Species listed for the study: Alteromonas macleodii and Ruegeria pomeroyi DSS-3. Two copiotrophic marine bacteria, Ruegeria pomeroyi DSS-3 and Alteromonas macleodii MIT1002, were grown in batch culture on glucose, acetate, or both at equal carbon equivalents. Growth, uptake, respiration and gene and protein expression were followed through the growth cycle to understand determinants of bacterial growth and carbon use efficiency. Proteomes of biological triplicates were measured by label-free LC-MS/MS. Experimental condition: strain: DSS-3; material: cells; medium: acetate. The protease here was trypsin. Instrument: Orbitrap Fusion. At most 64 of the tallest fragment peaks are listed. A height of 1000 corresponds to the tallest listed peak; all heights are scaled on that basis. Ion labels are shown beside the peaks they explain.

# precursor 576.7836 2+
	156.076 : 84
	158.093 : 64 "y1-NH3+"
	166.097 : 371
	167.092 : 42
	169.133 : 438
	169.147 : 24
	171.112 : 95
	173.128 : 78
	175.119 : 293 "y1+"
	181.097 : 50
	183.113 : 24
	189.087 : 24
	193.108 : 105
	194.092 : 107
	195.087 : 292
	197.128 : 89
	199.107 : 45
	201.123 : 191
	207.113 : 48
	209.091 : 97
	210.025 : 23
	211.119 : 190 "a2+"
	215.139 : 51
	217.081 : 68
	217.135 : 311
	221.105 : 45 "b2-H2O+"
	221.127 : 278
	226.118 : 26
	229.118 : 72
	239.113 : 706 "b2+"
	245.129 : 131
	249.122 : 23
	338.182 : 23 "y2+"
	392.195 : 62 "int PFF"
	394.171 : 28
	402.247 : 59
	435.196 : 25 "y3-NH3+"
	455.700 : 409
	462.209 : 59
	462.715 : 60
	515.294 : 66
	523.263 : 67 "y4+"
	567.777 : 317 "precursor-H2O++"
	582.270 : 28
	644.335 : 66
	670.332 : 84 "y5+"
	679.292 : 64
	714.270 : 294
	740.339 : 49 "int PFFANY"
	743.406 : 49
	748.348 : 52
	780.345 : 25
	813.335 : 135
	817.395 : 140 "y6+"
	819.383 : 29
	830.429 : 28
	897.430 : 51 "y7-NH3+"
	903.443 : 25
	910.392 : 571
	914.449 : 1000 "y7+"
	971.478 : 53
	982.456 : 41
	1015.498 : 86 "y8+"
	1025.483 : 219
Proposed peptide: HTPFFANYR (prob. 99%)
Formula: C55H73N15O13 | Mass error: +1.2 ppm | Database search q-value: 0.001 | Measured neutral mass: 1151.553 Da